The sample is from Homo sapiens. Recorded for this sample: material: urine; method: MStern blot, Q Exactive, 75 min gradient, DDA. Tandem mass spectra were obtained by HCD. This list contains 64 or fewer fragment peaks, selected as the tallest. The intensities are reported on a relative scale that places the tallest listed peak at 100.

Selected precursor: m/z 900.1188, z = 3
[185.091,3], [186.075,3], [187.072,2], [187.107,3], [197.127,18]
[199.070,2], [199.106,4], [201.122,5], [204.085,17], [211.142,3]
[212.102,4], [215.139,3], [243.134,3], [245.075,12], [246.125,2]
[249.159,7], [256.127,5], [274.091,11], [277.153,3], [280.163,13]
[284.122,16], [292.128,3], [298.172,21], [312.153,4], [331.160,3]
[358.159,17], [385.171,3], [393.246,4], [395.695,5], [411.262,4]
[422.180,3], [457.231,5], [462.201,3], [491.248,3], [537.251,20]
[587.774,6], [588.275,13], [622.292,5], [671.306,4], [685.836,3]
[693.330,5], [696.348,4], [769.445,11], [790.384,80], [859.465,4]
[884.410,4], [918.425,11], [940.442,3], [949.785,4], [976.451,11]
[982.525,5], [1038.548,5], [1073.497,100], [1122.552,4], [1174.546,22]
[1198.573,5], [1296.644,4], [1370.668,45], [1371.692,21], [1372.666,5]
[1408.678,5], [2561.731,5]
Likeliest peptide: EDIVMTQTPLSLPVTPGEPASISC(cam)R [99%]
Formula: C115H192N30O40S2; Error: -0.3 ppm; Measured neutral mass: 2697.335 Da; Residues whose order the peaks leave open: E1-D2, T6-T8, P9-L12, P13-V14, G17-E18, S21-I22, S23-R25
Peak identities:
  187.072 int. GE
  197.127 int. PV
  199.106 int. TP
  201.122 int. LS
  211.142 int. PL
  245.075 b2
  256.127 int. TPG
  280.163 int. PLS-H2O
  284.122 int. PGE
  298.172 int. PLS
  331.160 int. TQT
  358.159 b3
  385.171 int. TPGE
  395.695 y7^2
  422.180 y3
  457.231 b4
  462.201 int. MTQT
  537.251 y10^2
  587.774 y11^2
  588.275 b5
  622.292 y5
  671.306 b6-H2O
  685.836 y13^2
  693.330 y6
  790.384 y7
  918.425 b8
  976.451 y9
  1073.497 y10
  1174.546 y11
  1198.573 b11-NH3
  1370.668 y13
  1408.678 b13-NH3